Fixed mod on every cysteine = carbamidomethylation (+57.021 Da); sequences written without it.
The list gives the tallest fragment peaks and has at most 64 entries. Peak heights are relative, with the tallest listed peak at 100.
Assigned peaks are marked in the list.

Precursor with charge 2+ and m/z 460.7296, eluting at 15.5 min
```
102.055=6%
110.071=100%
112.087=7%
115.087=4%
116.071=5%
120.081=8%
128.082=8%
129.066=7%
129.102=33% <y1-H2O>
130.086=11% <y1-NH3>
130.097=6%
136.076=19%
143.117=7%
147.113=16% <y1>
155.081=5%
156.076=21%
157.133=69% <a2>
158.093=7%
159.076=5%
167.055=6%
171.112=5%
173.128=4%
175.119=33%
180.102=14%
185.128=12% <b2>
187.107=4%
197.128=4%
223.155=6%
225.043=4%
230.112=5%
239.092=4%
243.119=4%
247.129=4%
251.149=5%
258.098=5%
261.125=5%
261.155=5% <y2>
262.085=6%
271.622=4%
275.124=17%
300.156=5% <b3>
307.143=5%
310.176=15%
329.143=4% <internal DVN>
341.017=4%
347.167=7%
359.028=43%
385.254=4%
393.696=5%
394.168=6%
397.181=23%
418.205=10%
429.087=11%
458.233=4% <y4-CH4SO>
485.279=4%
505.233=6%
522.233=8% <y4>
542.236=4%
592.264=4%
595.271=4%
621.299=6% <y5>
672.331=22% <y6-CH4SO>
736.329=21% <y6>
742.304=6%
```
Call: AIDVNM[+15.9949]NK
Chance of being right: 99%

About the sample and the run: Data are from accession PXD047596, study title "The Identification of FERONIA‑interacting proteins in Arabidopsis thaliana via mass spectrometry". Organism(s): Arabidopsis thaliana. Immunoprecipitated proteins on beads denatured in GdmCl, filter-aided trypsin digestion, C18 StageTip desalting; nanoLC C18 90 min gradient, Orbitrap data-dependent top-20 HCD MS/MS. The sample was digested using trypsin. Spectra were acquired by HCD fragmentation; the instrument was Q Exactive HF-X.